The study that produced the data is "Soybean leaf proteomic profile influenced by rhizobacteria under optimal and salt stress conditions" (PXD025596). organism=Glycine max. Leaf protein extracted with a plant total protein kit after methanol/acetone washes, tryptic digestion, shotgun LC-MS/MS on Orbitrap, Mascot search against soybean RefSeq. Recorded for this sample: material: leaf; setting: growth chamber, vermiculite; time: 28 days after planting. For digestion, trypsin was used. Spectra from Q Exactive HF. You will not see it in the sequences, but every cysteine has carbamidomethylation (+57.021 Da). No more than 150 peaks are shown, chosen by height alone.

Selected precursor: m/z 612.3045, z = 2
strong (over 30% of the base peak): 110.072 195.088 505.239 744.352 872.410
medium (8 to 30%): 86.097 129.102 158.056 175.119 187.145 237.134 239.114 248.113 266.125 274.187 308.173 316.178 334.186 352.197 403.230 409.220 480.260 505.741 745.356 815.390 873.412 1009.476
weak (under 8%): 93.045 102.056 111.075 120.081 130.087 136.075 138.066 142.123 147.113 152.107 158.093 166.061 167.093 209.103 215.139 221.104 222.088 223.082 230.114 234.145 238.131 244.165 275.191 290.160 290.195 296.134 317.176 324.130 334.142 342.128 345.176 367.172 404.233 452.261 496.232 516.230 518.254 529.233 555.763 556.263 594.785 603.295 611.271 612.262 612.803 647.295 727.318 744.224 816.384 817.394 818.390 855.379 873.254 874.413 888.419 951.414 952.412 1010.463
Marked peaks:
- y(1), 175.119
- y(2), 274.187
- y(3), 403.230
- y(4), 518.254
- y(5), 647.295
- y(6), 744.352
- y(7), 815.390
- y(8), 872.410
- y(9), 1009.476
- y(9)^2, 505.239
- y(10)^2, 555.763
- b(2), 215.139
- b(3), 352.197
- b(4), 409.220
- b(5), 480.260
- y(1)-NH3, 158.093
- y(8)-NH3, 855.379
- y(9)-H2O^2, 496.232
- b(3)-H2O, 334.186
- a(2), 187.145
- a(5), 452.261
- precursor-H2O^2, 603.295
- internal-HG-CO, 167.093
- internal-HG, 195.088
- internal-TH-H2O, 221.104
- internal-TH, 239.114
- internal-HGA, 266.125
- internal-THG, 296.134
- internal-PED, 342.128
- internal-THGA, 367.172
- immonium L/I, 86.097
- immonium E, 102.056
- immonium H, 110.072
- immonium H iso1, 111.075
- y(2) iso1, 275.191
- y(3) iso1, 404.233
- y(9)^2 iso1, 505.741
- y(10)^2 iso1, 556.263
- y(6) iso1, 745.356
- y(8) iso1, 873.412
- y(8) iso2, 874.413
Ranked matches:
1) LTHGAPEDEVR (0.99)
Modifications: none
Matched intensity: 79%
Backbone bonds with an ion: 10 of 10
Precursor neutral mass: 1222.594 Da
Residues whose order the peaks leave open: none